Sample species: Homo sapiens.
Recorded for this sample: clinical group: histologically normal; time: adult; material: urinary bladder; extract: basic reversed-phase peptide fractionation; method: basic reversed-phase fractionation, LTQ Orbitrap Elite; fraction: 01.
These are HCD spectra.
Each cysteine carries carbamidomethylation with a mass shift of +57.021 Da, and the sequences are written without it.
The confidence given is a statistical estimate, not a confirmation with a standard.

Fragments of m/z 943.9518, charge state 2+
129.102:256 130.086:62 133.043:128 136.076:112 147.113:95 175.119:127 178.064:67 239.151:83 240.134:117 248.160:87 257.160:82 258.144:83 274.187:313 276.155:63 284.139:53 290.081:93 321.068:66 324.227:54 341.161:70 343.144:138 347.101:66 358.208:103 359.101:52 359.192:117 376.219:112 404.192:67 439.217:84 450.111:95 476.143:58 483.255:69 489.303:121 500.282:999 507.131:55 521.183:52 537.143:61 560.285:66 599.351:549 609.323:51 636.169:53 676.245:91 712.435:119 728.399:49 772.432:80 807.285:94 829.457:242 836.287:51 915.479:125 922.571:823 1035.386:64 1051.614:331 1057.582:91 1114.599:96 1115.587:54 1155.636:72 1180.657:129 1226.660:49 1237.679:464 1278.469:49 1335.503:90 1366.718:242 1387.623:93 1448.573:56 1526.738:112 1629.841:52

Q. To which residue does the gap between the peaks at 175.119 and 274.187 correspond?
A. The gap comes to 99.068. The residue that fits is valine (V), residue mass 99.068.

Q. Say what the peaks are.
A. y1 = 175.119, y2 = 274.187, y4 = 500.282, y5 = 599.351, y6 = 712.435, y8 = 922.571, y9 = 1051.614, y10 = 1180.657, y11 = 1237.679, y12 = 1366.718, y13 = 1526.738, b4 = 521.183, b7 = 836.287, b12 = 1387.623, y2-NH3 = 257.160, y4-NH3 = 483.255, b3-H2O = 343.144, CE internal = 290.081, CC internal = 321.068, PLI internal = 324.227, CEG internal = 347.101, CCE internal = 450.111, CEGE internal = 476.143, CCEG internal = 507.131, SCCE internal = 537.143, immonium C(cam) = 133.043

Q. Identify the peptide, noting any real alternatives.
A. LSCCEGEEPLIVPEVR
ID confidence: confident